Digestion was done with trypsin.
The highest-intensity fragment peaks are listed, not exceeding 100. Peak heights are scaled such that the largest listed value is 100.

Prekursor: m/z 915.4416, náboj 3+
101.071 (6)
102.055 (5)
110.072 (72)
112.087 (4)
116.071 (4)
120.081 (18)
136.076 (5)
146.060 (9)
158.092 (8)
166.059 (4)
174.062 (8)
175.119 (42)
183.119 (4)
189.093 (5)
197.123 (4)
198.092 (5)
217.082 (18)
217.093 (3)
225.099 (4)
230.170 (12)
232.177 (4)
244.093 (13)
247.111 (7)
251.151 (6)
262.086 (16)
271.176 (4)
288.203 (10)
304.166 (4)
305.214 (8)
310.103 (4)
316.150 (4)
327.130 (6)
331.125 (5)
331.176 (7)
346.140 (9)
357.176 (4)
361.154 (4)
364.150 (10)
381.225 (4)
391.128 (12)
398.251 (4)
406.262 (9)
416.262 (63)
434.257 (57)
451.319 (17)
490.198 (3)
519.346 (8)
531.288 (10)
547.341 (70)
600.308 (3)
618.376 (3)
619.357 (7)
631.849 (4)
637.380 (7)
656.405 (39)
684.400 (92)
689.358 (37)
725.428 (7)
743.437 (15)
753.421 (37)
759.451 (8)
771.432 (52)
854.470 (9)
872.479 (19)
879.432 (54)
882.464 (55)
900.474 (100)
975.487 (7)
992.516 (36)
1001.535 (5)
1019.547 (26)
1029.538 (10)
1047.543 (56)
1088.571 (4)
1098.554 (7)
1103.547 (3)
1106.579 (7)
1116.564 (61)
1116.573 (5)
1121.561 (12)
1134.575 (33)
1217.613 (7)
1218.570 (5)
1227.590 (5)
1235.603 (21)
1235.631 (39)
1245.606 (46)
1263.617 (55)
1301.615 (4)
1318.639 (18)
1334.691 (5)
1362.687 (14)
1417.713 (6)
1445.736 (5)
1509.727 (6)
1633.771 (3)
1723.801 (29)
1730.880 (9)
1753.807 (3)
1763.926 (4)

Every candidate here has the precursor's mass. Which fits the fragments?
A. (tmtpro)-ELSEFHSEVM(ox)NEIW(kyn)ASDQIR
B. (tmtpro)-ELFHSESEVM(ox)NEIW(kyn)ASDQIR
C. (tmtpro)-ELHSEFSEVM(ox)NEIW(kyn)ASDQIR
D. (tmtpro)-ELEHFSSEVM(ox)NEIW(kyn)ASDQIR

Final answer: C, (tmtpro)-ELHSEFSEVM(ox)NEIW(kyn)ASDQIR. Per candidate, the matched b and y ions number 16 for A, 16 for B, 19 for C and 16 for D.

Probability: 90%
Ion assignments: 900.474 b5; 684.400 b3; 110.072 imm. H; 547.341 b2; 416.262 y3; 1116.564 b7-H2O; 434.257 b1; 1047.543 b6; 1263.617 b8; 882.464 b5-H2O; 879.432 y7; 771.432 b4; 1245.606 b8-H2O; 175.119 y1; 656.405 a3; 1235.631 a8; 689.358 y6; 753.421 b4-H2O; 992.516 y8; 1134.575 b7; 1019.547 a6; 1235.603 y10; 872.479 a5; 120.081 imm. F; 1318.639 y11-CH4SO; 217.082 int(SE); 262.086 int(M(ox)N); 743.437 a4; 1362.687 b9; 244.093 int(NE); 1121.561 y9; 391.128 int(M(ox)NE); 364.150 int(SEF); 531.288 y4; 1029.538 b6-H2O; 288.203 y2; 406.262 a1; 346.140 int(SEF-H2O); 158.092 y1-NH3; 519.346 a2; 305.214 intact tag; 247.111 int(VM(ox)); 1106.579 a7; 975.487 y8-NH3; 1417.713 y12-CH4SO; 101.071 imm. Q; 251.151 int(LH); 1509.727 b10; 1218.570 y10-NH3; 1334.691 a9; 331.125 int(SDQ); 102.055 imm. E; 271.176 y2-NH3; 357.176 int(NEI); 112.087 imm. R-NH3; 225.099 int(HS); 361.154 int(VM(ox)N); 316.150 int(SEV); 398.251 y3-H2O; 304.166 int(IW(kyn)); 1103.547 y9-H2O; 600.308 y5-H2O; 490.198 int(EVM(ox)N)